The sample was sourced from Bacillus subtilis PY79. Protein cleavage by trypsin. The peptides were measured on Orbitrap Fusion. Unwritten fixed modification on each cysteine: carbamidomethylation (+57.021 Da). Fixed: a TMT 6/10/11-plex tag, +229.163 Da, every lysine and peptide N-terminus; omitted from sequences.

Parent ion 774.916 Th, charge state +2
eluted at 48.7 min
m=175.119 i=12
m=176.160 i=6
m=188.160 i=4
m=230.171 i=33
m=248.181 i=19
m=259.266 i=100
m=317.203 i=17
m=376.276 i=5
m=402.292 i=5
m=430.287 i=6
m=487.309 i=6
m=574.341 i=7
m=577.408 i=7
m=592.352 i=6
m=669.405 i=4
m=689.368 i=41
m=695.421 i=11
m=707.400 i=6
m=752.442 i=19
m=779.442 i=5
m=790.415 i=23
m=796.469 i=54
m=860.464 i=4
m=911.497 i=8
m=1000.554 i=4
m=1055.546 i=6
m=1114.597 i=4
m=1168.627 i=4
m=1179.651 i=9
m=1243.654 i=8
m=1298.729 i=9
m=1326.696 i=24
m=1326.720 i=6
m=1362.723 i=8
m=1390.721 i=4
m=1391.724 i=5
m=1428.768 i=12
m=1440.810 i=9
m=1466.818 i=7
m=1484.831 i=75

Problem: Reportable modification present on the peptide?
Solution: Yes: deamidation on N5 and oxidation on M10.

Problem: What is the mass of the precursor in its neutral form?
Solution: Mass (neutral) 1547.817 Da, computed as (m/z − 1.00728) × 2.

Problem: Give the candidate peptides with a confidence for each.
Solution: SLGSN[Deamidated]TPINM[Oxidation]IR (confident)

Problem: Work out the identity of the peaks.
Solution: y1+ 175.119, whole tag 230.171, b1+ 317.203, a2+ 402.292, b2+ 430.287, b3+ 487.309, b4+ 574.341, b5+ 689.368, y6-CH4SO+ 695.421, b6+ 790.415, y7-CH4SO+ 796.469, y7+ 860.464, y8-CH4SO+ 911.497, b8+ 1000.554, y10-CH4SO+ 1055.546, b9+ 1114.597, y11-CH4SO+ 1168.627

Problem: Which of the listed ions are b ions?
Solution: b1, b2, b3, b4, b5, b6, b8 and b9.